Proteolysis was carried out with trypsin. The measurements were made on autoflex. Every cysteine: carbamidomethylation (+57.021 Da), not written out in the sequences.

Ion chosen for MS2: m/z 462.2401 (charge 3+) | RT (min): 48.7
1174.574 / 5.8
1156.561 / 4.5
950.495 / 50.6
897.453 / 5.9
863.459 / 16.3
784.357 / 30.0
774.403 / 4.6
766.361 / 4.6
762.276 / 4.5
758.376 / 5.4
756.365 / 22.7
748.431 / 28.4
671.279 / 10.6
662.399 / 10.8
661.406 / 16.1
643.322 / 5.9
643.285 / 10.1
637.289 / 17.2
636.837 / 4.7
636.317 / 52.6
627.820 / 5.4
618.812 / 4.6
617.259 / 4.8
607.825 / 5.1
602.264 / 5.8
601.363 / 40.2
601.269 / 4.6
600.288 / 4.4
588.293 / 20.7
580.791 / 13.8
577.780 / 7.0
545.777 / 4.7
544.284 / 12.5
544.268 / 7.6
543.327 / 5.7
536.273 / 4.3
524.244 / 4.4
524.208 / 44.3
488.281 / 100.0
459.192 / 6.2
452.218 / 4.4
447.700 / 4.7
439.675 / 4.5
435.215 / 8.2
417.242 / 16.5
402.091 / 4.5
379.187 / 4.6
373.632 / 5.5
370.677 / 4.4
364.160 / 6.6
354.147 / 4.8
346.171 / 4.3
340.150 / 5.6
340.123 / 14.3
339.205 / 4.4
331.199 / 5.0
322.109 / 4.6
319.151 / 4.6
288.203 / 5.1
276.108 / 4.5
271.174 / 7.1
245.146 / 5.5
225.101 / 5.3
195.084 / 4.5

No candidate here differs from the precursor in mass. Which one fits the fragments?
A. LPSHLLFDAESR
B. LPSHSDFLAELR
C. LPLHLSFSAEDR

B, namely LPSHSDFLAELR. Matched fragment ions of the b and y series: 6 for A, 14 for B and 4 for C.

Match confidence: 99%
Matched peaks: 488.281 is y4, 636.317 is y11++, 950.495 is y8, 524.208 is internal PSHSD, 601.363 is y5, 784.357 is b7, 748.431 is y6, 756.365 is a7, 637.289 is b6, 417.242 is y3, 863.459 is y7, 340.123 is internal HSD, 544.284 is y9++, 671.279 is internal PSHSDF, 271.174 is y2-NH3, 897.453 is b8, 1174.574 is y10, 627.820 is y11-NH3++, 288.203 is y2, 766.361 is b7-H2O, 319.151 is b6++, 1156.561 is y10-H2O